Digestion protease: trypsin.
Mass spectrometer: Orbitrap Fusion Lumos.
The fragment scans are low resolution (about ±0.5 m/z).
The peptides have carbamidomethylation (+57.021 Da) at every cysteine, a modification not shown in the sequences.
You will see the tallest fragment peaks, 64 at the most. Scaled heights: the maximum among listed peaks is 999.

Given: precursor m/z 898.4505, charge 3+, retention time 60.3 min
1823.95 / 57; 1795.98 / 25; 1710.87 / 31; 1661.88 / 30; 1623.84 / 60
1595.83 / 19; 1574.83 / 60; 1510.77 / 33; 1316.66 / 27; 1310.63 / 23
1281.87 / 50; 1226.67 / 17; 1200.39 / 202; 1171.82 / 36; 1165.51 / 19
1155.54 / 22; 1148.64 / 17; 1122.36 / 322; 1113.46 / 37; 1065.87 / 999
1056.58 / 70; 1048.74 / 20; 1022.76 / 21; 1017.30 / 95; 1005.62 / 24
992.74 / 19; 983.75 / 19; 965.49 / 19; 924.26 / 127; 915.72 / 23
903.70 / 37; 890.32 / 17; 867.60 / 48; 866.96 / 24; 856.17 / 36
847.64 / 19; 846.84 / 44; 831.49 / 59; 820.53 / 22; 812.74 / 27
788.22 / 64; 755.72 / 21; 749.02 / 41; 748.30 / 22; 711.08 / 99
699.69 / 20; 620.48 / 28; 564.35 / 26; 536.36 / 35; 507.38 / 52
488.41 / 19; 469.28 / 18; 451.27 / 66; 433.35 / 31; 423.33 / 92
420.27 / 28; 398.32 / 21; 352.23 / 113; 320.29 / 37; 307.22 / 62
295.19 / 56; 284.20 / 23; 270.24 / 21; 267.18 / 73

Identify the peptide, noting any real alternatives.
MYGVLPWNASPGRVCGQSLLSICK
Assignment confidence: 0.99
Not ruled out: none found

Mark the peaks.
  307.22 y2
  420.27 y3
  507.38 y4
  620.48 y5
  820.53 y7
  1005.62 y9
  1574.83 y14
  788.22 y14^2
  1661.88 y15
  831.49 y15^2
  866.96 y16^2
  924.26 y17^2
  1017.30 y18^2
  1065.87 y19^2
  1122.36 y20^2
  1171.82 y21^2
  1200.39 y22^2
  1281.87 y23^2
  295.19 b2
  352.23 b3
  451.27 b4
  564.35 b5
  1056.58 y19-H2O^2
  433.35 b4-H2O
  1510.77 b14-H2O
  267.18 a2
  423.33 a4
  536.36 a5
  711.08 y12^2 or y19^3

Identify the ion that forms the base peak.
m/z 1065.87 is assigned as y19^2, that is, the last 19 residues (PWNASPGRVCGQSLLSICK), charge 2+.